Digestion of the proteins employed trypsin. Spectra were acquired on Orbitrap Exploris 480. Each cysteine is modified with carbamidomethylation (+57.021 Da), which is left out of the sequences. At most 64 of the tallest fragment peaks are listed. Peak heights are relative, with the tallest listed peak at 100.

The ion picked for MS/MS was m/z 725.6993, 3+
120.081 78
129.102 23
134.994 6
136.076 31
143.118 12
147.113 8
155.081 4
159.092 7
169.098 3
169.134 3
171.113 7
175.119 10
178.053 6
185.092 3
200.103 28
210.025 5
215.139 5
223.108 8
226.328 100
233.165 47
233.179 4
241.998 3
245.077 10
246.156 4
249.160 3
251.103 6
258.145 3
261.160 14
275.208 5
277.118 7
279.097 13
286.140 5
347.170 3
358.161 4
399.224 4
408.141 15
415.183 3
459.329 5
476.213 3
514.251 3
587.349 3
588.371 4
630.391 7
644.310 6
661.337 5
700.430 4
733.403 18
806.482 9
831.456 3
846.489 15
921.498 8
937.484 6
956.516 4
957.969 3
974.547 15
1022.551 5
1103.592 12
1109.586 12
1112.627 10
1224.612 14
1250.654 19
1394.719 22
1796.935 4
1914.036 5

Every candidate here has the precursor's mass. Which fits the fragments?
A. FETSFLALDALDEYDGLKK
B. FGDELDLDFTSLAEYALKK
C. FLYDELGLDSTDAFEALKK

Best fit: C
Matched fragment ions of the b and y series: 3 for A, 3 for B and 12 for C.

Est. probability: 0.99
Peak identities: 120.08 = immonium F, 233.17 = a2, 136.08 = immonium Y, 129.10 = y1-H2O, 1394.72 = y13, 408.14 = YDE internal, 1224.61 = y11, 261.16 = b2, 1109.59 = y10, 806.48 = y7, 147.11 = y1, 921.50 = y8, 286.14 = GLD internal, 459.33 = y4, 1022.55 = y9, 275.21 = y2, 588.37 = y5, 399.22 = LGLD internal, 358.16 = DEL internal, 415.18 = DELG internal, 957.97 = y17²⁺